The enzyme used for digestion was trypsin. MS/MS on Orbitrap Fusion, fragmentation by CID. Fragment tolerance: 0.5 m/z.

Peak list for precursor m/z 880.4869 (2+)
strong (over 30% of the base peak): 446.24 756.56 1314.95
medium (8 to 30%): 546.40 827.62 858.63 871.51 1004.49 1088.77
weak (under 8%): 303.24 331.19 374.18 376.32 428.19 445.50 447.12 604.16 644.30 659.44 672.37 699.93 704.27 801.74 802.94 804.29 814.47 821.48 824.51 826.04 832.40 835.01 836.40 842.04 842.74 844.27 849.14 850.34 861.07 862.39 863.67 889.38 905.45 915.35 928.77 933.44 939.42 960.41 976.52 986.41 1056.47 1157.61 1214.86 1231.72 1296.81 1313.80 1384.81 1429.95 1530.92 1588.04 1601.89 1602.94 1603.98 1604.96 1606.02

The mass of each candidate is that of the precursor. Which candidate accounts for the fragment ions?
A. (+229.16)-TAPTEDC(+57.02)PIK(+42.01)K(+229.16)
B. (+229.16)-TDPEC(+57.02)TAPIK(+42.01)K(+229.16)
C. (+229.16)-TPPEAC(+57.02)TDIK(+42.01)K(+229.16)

B = (+229.16)-TDPEC(+57.02)TAPIK(+42.01)K(+229.16).

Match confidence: 0.99
Identified fragments: y9 = 1314.95; b2 = 446.24; y4 = 756.56; b7 = 1004.49; y5 = 827.62; y2 = 546.40; y7 = 1088.77; precursor-H2O++ = 871.51; y1 = 376.32; b10 = 1384.81; b4 = 672.37; y6 = 928.77; b9 = 1214.86; b1 = 331.19; y10 = 1429.95; b6 = 933.44; b2 iso1 = 447.12; b7-H2O = 986.41; b5 = 832.40; y9-H2O = 1296.81; a7 = 976.52; b5-H2O = 814.47; a6 = 905.45